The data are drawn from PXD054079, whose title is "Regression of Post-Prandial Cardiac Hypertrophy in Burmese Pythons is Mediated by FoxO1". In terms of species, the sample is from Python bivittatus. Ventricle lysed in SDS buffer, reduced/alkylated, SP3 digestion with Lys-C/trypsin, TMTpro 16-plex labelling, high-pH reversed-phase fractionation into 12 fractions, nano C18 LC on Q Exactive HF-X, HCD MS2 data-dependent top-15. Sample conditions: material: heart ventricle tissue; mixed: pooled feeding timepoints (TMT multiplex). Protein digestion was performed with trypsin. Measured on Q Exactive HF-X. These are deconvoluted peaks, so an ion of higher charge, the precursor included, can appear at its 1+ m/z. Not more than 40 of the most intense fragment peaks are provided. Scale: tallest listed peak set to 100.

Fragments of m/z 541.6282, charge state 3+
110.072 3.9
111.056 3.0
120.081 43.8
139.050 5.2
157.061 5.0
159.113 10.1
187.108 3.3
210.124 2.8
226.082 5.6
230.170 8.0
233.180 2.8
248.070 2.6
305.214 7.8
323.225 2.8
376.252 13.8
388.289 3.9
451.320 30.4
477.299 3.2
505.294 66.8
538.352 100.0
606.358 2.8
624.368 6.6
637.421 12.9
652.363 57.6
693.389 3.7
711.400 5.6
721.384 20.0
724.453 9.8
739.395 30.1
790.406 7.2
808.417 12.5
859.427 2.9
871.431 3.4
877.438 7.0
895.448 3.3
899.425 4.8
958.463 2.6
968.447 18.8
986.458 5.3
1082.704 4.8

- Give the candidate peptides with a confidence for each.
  {"(tmtpro)-AEFSC(cam)SVSK(tmtpro)": 0.99}

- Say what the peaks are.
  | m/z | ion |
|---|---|
| 451.32 | y1 |
| 538.35 | y2 |
| 637.42 | y3 |
| 724.45 | y4 |
| 376.25 | b1 |
| 505.29 | b2 |
| 652.36 | b3 |
| 739.40 | b4 |
| 899.43 | b5 |
| 986.46 | b6 |
| 721.38 | b4-H2O |
| 968.45 | b6-H2O |
| 477.30 | a2 |
| 624.37 | a3 |
| 711.40 | a4 |
| 871.43 | a5 |
| 958.46 | a6 |
| 159.11 | internal SV-CO |
| 187.11 | internal SV |
| 248.07 | internal SC(cam) |
| 120.08 | F immonium |
| 305.21 | intact tag |

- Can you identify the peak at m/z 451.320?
  The ion y1 gives the peak at m/z 451.320; it corresponds to the last residue (K), charge 1+.